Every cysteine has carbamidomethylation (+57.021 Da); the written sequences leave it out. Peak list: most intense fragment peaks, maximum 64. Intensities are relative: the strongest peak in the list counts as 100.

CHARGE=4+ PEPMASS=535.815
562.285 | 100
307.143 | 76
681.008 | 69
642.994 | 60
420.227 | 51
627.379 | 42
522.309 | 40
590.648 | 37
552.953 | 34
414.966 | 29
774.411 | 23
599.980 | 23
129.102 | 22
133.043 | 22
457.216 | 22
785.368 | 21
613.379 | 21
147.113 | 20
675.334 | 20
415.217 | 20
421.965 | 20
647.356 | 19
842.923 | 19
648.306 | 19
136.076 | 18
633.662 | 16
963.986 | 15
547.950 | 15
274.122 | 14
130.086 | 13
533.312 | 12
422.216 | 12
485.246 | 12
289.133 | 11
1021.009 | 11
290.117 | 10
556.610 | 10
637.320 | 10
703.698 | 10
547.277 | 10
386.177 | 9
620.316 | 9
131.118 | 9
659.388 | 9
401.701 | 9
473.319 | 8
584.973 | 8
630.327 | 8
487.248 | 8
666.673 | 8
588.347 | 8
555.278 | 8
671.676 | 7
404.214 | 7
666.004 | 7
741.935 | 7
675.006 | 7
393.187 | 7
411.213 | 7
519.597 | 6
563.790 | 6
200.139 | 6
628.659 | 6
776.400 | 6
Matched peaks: b11++ (627.379); b9++ (522.309); y7 (774.411); y1-H2O (129.102); y1 (147.113); y1-NH3 (130.086); y6 (659.388); y4 (473.319); y5 (588.347); y3-NH3++ (200.139)
Possible identities:
1. FVNRRVSALPLIDADGRLK [0.90]
Modifications: none; Molecular formula: C95H162N30O26; Share of listed intensity explained: 16%; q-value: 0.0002; Precursor neutral mass: 2139.231 Da

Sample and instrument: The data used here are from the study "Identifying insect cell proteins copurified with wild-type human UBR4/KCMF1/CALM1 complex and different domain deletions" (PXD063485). The sample analysed here came from Trichoplusia ni. Conditions of this sample: strain: High Five cells; material: purified recombinant human UBR4/KCMF1/CALM1 complex with copurified insect proteins; extract: HisTrap affinity and size-exclusion purification. Peptides were produced with trypsin as the protease. Fragment spectra were generated by HCD and measured on Orbitrap Exploris 480.